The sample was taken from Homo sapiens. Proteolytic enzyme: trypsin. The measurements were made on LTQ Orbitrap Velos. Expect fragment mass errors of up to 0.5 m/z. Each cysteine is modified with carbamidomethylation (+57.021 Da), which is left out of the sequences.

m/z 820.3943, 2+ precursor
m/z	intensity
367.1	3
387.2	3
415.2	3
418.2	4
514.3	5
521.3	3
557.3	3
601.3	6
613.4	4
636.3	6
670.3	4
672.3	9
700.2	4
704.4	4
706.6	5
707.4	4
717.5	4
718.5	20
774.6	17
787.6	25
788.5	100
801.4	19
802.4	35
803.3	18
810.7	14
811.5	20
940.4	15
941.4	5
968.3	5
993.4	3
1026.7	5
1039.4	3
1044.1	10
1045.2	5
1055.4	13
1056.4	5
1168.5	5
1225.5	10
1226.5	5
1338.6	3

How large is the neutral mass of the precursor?
In daltons, 1638.774, from (m/z − 1.00728) × 2.

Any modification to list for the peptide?
Yes, report oxidation on M1 and a heavy SILAC label on R15.

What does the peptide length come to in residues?
It has 15 residues.

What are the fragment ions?
514.3 [y4], 601.3 [y5], 672.3 [y6], 803.3 [y7], 940.4 [y8], 1055.4 [y9], 1168.5 [y10], 1225.5 [y11], 613.4 [y11++], 1338.6 [y12], 718.5 [y13++], 415.2 [b4], 700.2 [b7], 968.3 [b9], 1039.4 [b10], 387.2 [a4], 557.3 [a6], 811.5 [precursor-H2O++], 941.4 [y8 M+1], 1056.4 [y9 M+1], 1226.5 [y11 M+1]

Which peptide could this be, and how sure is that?
M(ox)GPLGLDHMASSIER(+10)
Confidence: firm, 99%

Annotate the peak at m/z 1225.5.
The peak at m/z 1225.5 comes from y11, that is, the last 11 residues (GLDHMASSIER), charge 1+.

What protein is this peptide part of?
Heterogeneous nuclear ribonucleoprotein M (HNRNPM, P52272), residues 457 to 471.

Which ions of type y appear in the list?
y4, y5, y6, y7, y8, y9, y10, y11, y12 and y13.